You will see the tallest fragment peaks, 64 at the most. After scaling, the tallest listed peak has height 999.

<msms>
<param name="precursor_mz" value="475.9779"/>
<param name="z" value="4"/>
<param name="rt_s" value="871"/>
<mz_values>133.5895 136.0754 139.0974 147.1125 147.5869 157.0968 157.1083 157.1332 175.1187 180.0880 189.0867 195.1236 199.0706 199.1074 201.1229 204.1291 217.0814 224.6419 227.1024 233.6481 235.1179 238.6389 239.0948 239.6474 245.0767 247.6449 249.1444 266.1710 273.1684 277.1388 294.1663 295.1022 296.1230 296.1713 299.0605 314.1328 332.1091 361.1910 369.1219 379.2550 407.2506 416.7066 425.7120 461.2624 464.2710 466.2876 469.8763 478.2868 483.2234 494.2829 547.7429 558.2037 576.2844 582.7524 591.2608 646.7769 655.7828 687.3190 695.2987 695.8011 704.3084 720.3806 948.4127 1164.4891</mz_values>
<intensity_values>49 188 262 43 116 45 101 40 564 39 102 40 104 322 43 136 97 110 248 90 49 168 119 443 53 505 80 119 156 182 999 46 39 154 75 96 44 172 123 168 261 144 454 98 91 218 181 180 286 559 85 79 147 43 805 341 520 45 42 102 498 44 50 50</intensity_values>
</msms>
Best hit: RHLSPESEDEQDFRR - 0.99
Theoretical neutral mass: 1899.8824 Da
Precursor mass error: +0.1 ppm
Cleavages seen: 11 of 14
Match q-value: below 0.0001
From protein: Uncharacterized protein (PHATRDRAFT_46336, B7G0V7)
Protein's organism: Phaeodactylum tricornutum
Precursor neutral mass: 1899.882 Da
Explained peaks: 147.5869 b2++, 157.1083 y1-H2O, 175.1187 y1, 189.0867 internal-ES-CO, 195.1236 b3-H2O++, 199.0706 internal-ES-H2O, 199.1074 internal-PE-CO, 201.1229 internal-LS, 204.1291 b3++, 217.0814 internal-ES, 227.1024 internal-PE, 238.6389 b4-H2O++, 239.6474 y3++, 245.0767 internal-ED, 247.6449 b4++, 266.1710 a2, 277.1388 b2-NH3, 294.1663 b2, 296.1230 internal-SPE-H2O, 296.1713 b5++, 314.1328 internal-SPE, 332.1091 internal-SED, 361.1910 y5++, 379.2550 a3, 407.2506 b3, 416.7066 y6-H2O++, 425.7120 y6++, 461.2624 y3-NH3, 466.2876 a4, 469.8763 y11+++, 478.2868 y3, 483.2234 y7++, 494.2829 b4, 547.7429 y8++, 558.2037 internal-PESED, 576.2844 y4-NH3, 582.7524 y9-NH3++, 591.2608 y9++, 646.7769 y10-H2O++, 655.7828 y10++, 695.2987 y11-H2O++, 695.8011 y11-NH3++, 704.3084 y11++, 720.3806 b6, 948.4127 y7-NH3, 1164.4891 y9-NH3

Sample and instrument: The sample is from Phaeodactylum tricornutum. Experimental condition: material: cells. Peptides were produced with trypsin as the protease. What were the spectra measured on? Q Exactive Plus.